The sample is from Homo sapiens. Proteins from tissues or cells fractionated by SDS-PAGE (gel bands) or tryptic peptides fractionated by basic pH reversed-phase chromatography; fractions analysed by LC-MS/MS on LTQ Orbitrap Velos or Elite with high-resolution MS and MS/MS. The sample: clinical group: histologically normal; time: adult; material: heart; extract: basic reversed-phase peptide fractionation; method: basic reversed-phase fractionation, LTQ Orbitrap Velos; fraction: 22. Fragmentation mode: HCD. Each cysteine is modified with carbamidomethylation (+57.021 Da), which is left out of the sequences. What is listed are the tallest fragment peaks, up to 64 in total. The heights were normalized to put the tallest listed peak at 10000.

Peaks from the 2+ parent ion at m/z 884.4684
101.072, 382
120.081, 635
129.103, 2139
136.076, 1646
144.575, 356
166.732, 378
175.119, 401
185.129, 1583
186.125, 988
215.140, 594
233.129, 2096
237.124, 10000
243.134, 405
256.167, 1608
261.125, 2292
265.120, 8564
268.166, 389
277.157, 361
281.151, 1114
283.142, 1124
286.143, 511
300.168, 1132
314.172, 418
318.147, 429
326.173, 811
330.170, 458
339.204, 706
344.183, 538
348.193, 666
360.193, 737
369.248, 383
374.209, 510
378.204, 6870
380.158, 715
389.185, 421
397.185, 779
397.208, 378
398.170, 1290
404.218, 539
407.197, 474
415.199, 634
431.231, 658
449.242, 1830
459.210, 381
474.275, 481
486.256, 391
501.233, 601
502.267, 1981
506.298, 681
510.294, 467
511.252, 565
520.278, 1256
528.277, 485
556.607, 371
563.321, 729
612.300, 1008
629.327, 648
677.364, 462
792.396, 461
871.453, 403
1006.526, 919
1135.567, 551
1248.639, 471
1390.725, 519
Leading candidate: TYLAALETLDNGKPYV
Posterior probability: 0.99
Could also be: none close
Monoisotopic mass: 1766.9091 Da
Precursor error: +7.5 ppm
Protein: Aldehyde dehydrogenase, mitochondrial (ALDH2, P05091)
Location: 117-132
Neutral mass: 1766.922 Da
Annotation:
Imm-Y 136.076
int. LA 185.129
int. GK 186.125
int. TL 215.140
int. PY-CO 233.129
a2 237.124
int. LE 243.134
int. LAA 256.167
int. PY 261.125
b2 265.120
int. YL 277.157
y2 281.151
int. NGK 300.168
int. ALE 314.172
int. LET-H2O 326.173
int. TLD 330.170
int. LET 344.183
int. YLA 348.193
b3-H2O 360.193
int. LAAL 369.248
b3 378.204
b4-H2O 431.231
b4 449.242
int. ETLD 459.210
b5-H2O 502.267
y4 506.298
b5 520.278
y5 563.321
y6 677.364
y7 792.396
y9 1006.526
y10 1135.567
b13 1390.725